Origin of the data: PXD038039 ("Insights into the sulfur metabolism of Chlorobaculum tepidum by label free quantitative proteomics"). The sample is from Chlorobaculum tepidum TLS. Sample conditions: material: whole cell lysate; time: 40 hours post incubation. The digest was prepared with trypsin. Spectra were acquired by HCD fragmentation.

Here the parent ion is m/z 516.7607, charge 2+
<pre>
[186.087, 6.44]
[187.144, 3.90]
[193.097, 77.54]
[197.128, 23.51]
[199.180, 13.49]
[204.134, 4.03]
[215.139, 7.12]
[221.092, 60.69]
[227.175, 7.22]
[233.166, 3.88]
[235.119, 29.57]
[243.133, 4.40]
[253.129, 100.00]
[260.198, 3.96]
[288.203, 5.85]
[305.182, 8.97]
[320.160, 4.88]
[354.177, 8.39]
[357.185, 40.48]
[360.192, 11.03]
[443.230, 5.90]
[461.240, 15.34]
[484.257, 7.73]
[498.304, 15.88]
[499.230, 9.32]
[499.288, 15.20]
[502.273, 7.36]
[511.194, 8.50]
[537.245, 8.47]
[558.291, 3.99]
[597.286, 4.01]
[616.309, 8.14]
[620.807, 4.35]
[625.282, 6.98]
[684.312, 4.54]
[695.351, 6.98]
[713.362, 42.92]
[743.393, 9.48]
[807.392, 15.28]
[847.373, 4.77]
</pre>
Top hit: GYVPVYTPH (confident)
Modified residues: none
Monoisotopic mass: 1031.5076 Da
Explained intensity: 70%
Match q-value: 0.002
Protein's organism: Chlorobaculum tepidum
Neutral mass: 1031.507 Da
Peptide ends: one end was not made by the enzyme
Order not fixed by the main ion series: G1-Y2, V5-Y6, P8-H9
Fragment ions:
193.097 → a2
197.128 → internal VP
221.092 → b2
235.119 → y2-H2O
253.129 → y2
320.160 → b3
354.177 → y3
357.185 → y6++
360.192 → internal YVP
461.240 → internal PVYT
499.230 → y4-H2O
558.291 → internal PVYTP
616.309 → y5
695.351 → y6-H2O
713.362 → y6